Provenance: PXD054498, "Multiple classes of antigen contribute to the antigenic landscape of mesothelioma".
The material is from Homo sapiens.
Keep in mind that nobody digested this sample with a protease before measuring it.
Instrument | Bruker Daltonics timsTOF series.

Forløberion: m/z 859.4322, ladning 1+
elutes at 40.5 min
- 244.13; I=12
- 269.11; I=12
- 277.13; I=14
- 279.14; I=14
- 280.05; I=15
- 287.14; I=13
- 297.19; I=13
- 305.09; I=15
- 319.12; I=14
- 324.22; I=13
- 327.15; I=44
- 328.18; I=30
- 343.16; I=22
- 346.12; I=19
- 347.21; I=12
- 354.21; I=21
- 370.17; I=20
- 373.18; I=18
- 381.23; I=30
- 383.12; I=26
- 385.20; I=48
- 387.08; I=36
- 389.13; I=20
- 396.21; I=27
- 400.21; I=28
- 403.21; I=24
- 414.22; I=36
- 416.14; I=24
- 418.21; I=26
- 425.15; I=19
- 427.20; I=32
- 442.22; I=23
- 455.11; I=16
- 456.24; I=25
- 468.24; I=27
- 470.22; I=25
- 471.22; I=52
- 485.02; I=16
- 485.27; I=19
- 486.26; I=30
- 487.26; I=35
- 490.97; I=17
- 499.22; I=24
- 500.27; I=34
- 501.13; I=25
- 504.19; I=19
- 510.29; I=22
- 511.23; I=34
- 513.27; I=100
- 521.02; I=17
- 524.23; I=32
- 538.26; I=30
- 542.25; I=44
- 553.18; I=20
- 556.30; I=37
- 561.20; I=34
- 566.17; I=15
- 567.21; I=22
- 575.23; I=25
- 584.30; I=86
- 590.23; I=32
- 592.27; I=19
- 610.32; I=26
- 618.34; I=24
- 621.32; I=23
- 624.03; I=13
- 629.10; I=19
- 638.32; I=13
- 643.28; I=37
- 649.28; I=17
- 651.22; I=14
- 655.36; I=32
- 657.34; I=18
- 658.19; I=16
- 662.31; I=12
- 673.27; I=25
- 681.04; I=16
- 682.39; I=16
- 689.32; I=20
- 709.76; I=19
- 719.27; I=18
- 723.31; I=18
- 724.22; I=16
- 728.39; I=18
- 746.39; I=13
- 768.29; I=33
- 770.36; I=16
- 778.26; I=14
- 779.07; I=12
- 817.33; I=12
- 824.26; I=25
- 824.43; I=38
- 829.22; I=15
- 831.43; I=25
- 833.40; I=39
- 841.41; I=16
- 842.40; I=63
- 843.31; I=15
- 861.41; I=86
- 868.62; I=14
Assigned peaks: 418.21: y4+ | 328.18: b3+ | 385.20: b4+ | 442.22: b5+ | 513.27: b6+ | 584.30: b7+ | 485.27: a6+ | 556.30: a7+ | 841.41: parent-H2O+ | 842.40: parent-NH3+
ID: DVLGGAAAW 0.95
Mods: none | Precursor error: +1.6 ppm | Matched intensity: 18% | Bond coverage: 5 of 8 | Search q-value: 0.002 | Protein's organism: Homo sapiens | Order not fixed by the main ion series: D1-L3, A8-W9